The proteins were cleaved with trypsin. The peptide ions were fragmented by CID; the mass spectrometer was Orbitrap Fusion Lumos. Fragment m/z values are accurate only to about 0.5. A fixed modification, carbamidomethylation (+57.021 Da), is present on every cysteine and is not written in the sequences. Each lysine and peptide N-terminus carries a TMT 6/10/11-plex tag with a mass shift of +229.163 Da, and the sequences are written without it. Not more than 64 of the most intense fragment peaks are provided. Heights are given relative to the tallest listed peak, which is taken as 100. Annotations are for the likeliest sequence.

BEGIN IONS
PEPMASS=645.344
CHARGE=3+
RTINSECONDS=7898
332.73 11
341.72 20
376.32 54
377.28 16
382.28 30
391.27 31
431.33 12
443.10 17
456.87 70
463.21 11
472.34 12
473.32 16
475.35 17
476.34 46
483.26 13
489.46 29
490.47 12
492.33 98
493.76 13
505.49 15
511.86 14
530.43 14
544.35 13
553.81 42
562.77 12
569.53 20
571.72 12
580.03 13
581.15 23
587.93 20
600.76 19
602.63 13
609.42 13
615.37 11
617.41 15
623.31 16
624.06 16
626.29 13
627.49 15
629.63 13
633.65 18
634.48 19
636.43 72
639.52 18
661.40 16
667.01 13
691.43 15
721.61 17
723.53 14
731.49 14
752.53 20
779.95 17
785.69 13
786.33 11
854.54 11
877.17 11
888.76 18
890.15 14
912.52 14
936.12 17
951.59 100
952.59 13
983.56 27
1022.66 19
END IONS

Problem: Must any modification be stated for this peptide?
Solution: None.

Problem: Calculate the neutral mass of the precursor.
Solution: Multiplying (m/z − 1.00728) by 3 gives a neutral mass of 1933.010 Da.

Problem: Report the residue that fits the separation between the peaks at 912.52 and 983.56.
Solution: Here the gap is 71.04, a match for alanine (A) with its residue mass of 71.04.

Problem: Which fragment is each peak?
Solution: 391.27 b5^2, 431.33 y3, 456.87 b6^2, 476.34 y7^2, 492.33 b7^2, 511.86 y8^2, 544.35 y4, 639.52 prec-H2O^3, 691.43 y5, 752.53 b11^2, 854.54 y6, 912.52 b6, 951.59 y7, 952.59 y7+i, 983.56 b7, 1022.66 y8

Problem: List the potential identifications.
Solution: {"DLHSVMAPYFLQQR": 0.99}